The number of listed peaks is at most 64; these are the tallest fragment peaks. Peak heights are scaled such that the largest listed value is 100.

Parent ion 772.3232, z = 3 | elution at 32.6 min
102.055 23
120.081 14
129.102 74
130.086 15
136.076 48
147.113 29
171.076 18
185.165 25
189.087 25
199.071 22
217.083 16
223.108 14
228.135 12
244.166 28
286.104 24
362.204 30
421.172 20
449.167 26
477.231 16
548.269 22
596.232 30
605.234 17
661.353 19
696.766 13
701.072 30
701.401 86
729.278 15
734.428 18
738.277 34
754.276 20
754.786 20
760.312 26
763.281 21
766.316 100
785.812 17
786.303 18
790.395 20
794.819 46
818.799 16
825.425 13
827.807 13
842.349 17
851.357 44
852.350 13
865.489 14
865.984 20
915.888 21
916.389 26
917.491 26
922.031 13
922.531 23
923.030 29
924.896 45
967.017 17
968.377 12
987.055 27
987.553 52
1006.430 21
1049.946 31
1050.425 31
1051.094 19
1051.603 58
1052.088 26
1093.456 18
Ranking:
1. ESSYFIISEDSNDELADNTK + a calcium ion in place of two protons (+37.947 Da) (site open) | fairly confident, 90%
From protein: Copper-binding protein MbnP-like domain-containing protein (Celly_0910, F0RDJ4); Location: 92-111
Marked peaks: y(1) at 147.113, y(3) at 362.204, y(4) at 477.231, y(5) at 548.269, y(6) at 661.353, y(7) at 790.395, y(13)^2+ at 738.277, y(14)^2+ at 794.819, y(15)^2+ at 851.357, y(16)^2+ at 924.896, y(17)^2+ at 1006.430, y(18)^2+ at 1049.946, y(19)^2+ at 1093.456, b(2) at 217.083, y(1)-18 at 129.102, y(1)-17 at 130.086, y(13)-18^2+ at 729.278, y(14)-18^2+ at 785.812, y(14)-17^2+ at 786.303, y(15)-18^2+ at 842.349, y(16)-18^2+ at 915.888, y(16)-17^2+ at 916.389, b(2)-18 at 199.071, b(3)-18 at 286.104, b(4)-18 at 449.167, b(5)-18 at 596.232, a(1) at 102.055, a(2) at 189.087, precursor-18^3+ at 766.316, Imm-F at 120.081, Imm-Y at 136.076

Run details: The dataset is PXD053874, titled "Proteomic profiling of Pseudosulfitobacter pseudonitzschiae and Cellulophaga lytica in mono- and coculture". The study covers Cellulophaga lytica and Pseudosulfitobacter pseudonitzschiae. Sample details: material: cells from agar colonies; medium: RMAR agar (1.2% agar). The peptides result from digestion with trypsin. Acquisition details: instrument Orbitrap Exploris 480, fragmentation HCD.